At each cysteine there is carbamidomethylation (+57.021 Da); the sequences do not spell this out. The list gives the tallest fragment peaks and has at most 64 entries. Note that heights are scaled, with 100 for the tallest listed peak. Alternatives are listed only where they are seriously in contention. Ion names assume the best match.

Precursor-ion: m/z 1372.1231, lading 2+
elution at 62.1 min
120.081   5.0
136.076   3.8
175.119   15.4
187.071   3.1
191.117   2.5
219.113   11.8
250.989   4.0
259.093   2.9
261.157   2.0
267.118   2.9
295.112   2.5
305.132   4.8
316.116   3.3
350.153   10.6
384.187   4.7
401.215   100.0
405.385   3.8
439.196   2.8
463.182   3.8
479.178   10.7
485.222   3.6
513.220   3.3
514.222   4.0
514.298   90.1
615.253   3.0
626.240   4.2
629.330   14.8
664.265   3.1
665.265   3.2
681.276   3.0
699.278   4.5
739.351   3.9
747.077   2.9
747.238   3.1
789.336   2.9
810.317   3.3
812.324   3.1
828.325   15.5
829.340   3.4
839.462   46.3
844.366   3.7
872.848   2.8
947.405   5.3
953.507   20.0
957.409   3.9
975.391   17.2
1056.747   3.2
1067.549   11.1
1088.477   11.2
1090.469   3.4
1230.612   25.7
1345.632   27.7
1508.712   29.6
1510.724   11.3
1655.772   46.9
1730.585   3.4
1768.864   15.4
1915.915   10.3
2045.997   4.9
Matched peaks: y1 +R (175.119) | y3 +PE (401.215) | y4 +L (514.298) | y5 +D (629.330) | y7 +PL (839.462) | y8 +N (953.507) | y9 +N (1067.549) | y10 +Y (1230.612) | y11 +D (1345.632) | y12 +Y (1508.712) | y13 +F (1655.772) | y14 +I (1768.864) | y15 +F (1915.915) | b2 +FA (219.113) | b3 +M (350.153) | b4 +Y (513.220) | b6 +GE (699.278) | b7 +E (828.325) | b8 +F (975.391) | b9 +I (1088.477) | y3-NH3 (384.187) | b6-H2O (681.276) | b7-H2O (810.317) | a2 (191.117) | a4 (485.222) | int GE (187.071) | int EE (259.093) | int MY-CO (267.118) | int MY (295.112) | int GEE (316.116) | int GEEF (463.182) | int YGEE (479.178) | F immonium (120.081) | Y immonium (136.076)
Candidate peptides:
1. FAMYGEEFIFYDYNNPLDLPER (confidence 99%)
Mods: none; Formula: C129H175N27O38S; Calculated mass: 2742.2312 Da; Error: +0.2 ppm; Bonds covered: 17 of 21; Protein match: EEF1A lysine methyltransferase 1 (EEF1AKMT1, Q8WVE0); Protein's organism: Homo sapiens

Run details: The sample was sourced from Homo sapiens. The peptides result from digestion with trypsin. Peptides were fragmented with HCD.